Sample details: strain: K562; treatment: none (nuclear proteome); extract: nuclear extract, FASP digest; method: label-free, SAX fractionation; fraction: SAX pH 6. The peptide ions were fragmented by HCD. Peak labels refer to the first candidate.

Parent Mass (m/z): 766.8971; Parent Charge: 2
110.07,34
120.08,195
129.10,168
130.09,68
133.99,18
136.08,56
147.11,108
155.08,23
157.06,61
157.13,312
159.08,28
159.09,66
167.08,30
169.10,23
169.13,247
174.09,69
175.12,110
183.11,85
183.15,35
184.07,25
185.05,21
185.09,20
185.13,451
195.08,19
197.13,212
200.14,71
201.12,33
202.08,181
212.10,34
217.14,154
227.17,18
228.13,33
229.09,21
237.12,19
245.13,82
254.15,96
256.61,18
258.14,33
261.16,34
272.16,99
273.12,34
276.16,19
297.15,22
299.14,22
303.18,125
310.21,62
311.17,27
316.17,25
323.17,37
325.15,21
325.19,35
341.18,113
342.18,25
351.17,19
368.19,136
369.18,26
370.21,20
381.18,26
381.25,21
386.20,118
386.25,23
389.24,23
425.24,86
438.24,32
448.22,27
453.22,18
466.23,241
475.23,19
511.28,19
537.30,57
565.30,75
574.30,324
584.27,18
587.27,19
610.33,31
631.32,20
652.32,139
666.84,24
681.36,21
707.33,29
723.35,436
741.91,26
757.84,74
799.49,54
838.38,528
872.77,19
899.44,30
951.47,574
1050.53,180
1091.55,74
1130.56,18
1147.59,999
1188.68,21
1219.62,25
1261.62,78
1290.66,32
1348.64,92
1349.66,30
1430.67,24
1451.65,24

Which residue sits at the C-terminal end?
R, that is, arginine.

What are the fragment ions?
1147.59	y10
951.47	y8
838.38	y7
185.13	b2
723.35	y6
574.30	y10++
157.13	a2
169.13	internal PV-CO
466.23	y4
197.13	internal PV
202.08	internal SN
1050.53	y9
652.32	y5
368.19	b4-H2O
303.18	y3
386.20	b4
175.12	y1
272.16	b3
254.15	b3-H2O
425.24	internal PVLD
1261.62	y11
565.30	b6-NH3
174.09	internal SN-CO
159.09	imm W
310.21	internal PVL
136.08	imm Y
273.12	internal ASN
212.10	internal NP
159.08	internal AS
311.17	internal NPV
369.18	b4-NH3
184.07	internal SN-H2O
299.14	internal SNP
631.32	y11++
1130.56	y10-NH3

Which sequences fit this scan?
LASNPVLDAWYGAR
Conf.: 99%

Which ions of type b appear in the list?
b2, b3 and b4.